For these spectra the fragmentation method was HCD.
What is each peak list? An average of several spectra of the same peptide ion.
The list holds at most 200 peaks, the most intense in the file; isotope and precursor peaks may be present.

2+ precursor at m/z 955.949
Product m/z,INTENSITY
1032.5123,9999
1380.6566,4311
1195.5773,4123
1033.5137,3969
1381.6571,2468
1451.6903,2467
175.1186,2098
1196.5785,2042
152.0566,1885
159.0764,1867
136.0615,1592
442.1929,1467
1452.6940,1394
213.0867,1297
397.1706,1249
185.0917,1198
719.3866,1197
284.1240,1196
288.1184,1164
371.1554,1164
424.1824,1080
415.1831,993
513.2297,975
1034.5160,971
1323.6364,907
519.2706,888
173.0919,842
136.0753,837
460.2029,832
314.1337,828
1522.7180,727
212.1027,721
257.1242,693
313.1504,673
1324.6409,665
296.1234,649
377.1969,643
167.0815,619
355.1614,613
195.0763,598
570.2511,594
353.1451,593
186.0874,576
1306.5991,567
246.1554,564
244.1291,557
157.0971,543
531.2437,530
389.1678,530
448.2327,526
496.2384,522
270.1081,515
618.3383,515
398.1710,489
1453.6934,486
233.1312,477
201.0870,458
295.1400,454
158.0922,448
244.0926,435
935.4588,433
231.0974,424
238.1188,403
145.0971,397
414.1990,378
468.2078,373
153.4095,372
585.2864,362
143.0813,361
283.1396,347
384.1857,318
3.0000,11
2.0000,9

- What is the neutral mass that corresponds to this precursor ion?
  That works out to 1909.883 Da: (m/z − 1.00728) × 2.

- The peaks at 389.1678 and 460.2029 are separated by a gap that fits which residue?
  A residue mass of 71.0371, that of alanine (A), matches the observed gap of 71.0351.

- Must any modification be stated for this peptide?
  No, none.

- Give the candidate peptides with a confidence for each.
  SAETAAGQYPSETVAAMAR - firm

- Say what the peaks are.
  136.0753: immonium Y, 143.0813: int AA, 145.0971: int TA-CO, 157.0971: int PS-CO, 158.0922: y1-NH3, 159.0764: b2, 167.0815: int PS-H2O, 173.0919: int TA, 175.1186: y1, 185.0917: int PS, 186.0874: int GQ, 201.0870: int AE, 213.0867: int ET-H2O, 231.0974: int ET, 244.1291: int TAA, 246.1554: y2, 257.1242: int AGQ, 270.1081: b3-H2O, 288.1184: b3, 296.1234: int PSE-H2O, 314.1337: int PSE, 371.1554: b4-H2O, 377.1969: y3, 389.1678: b4, 415.1831: int PSET, 442.1929: b5-H2O, 448.2327: y4, 460.2029: b5, 513.2297: b6-H2O, 519.2706: y5, 531.2437: b6, 570.2511: b7-H2O, 585.2864: int PSETVA, 618.3383: y6, 719.3866: y7, 935.4588: y9, 1032.5123: y10, 1033.5137: y10+i, 1034.5160: y10+2i, 1195.5773: y11, 1196.5785: y11+i, 1306.5991: y12-NH3, 1323.6364: y12, 1324.6409: y12+i, 1380.6566: y13, 1381.6571: y13+i, 1451.6903: y14, 1452.6940: y14+i, 1453.6934: y14+2i, 1522.7180: y15